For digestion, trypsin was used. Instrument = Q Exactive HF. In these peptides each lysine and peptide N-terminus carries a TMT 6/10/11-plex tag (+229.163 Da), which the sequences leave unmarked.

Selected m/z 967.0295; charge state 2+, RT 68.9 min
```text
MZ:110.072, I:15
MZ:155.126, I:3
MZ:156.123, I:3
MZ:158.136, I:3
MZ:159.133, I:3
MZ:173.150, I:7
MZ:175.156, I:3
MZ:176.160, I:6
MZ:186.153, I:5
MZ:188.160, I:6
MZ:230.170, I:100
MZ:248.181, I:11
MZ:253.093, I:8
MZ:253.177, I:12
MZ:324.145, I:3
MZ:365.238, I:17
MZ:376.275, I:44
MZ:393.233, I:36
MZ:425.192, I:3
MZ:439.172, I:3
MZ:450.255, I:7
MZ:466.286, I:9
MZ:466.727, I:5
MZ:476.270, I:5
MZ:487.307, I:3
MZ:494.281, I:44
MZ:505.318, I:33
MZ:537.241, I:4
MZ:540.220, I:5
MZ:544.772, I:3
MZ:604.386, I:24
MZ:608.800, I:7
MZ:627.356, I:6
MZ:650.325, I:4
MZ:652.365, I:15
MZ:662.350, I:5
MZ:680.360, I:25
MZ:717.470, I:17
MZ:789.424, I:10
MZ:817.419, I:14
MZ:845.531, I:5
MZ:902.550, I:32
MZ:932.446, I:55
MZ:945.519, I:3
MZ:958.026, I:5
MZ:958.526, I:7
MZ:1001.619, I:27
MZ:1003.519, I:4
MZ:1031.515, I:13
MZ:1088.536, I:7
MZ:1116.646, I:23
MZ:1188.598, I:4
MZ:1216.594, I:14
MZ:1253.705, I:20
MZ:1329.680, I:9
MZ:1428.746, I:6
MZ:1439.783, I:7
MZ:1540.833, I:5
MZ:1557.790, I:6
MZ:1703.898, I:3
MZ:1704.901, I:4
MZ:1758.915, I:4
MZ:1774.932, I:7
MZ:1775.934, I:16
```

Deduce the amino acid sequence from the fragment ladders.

Converting the precursor at m/z 967.0295 (2+) to neutral mass gives 1932.044 Da.

The y series goes from the C-terminus, and its starting value is water plus a proton (19.018):
y1 376.275: +357.257 = K(+229.16)
y2 505.318: +129.043 = E
y3 604.386: +99.068 = V
y4 717.470: +113.084 = L/I
y5 845.531: +128.061 = Q
y6 902.550: +57.019 = G
y7 1001.619: +99.069 = V
y8 1116.646: +115.027 = D
y9 1253.705: +137.059 = H
y10 1439.783: +186.078 = W
y11 1540.833: +101.050 = T
MH+ minus the last y ion: 392.22 = Y with the terminal +229.16

b series, N-terminal end first, starting from the mass of a proton (1.007):
b1 393.233: +392.226 = Y with the terminal +229.16
b2 494.281: +101.048 = T
b3 680.360: +186.079 = W
b4 817.419: +137.059 = H
b5 932.446: +115.027 = D
b6 1031.515: +99.069 = V
b7 1088.536: +57.021 = G
b8 1216.594: +128.058 = Q
b9 1329.680: +113.086 = L/I
b10 1428.746: +99.066 = V
b11 1557.790: +129.044 = E
What remains between the final b ion and the whole peptide (MH+, less water)? 357.25 = K(+229.16)

matched_peptide = YTWHDVGQLVEK; calculated_mass = 1932.051 Da. The steps do not tell L from I, so the letters chosen there are not shown by the ladders.

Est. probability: 99%
Annotation: 376.275 = y1 | 505.318 = y2 | 604.386 = y3 | 717.470 = y4 | 845.531 = y5 | 902.550 = y6 | 1001.619 = y7 | 1116.646 = y8 | 1253.705 = y9 | 627.356 = y9++ | 1439.783 = y10 | 1540.833 = y11 | 393.233 = b1 | 494.281 = b2 | 680.360 = b3 | 817.419 = b4 | 932.446 = b5 | 1031.515 = b6 | 1088.536 = b7 | 544.772 = b7++ | 1216.594 = b8 | 608.800 = b8++ | 1329.680 = b9 | 1428.746 = b10 | 1557.790 = b11 | 487.307 = y2-H2O | 476.270 = b2-H2O | 662.350 = b3-H2O | 365.238 = a1 | 466.286 = a2 | 652.365 = a3 | 789.424 = a4 | 1003.519 = a6 | 1188.598 = a8 | 958.026 = parent-H2O++ | 958.526 = parent-NH3++ | 253.093 = HD internal | 324.145 = WH internal | 425.192 = TWH internal | 439.172 = WHD internal | 540.220 = TWHD internal | 110.072 = Imm-H | 230.170 = cleaved tag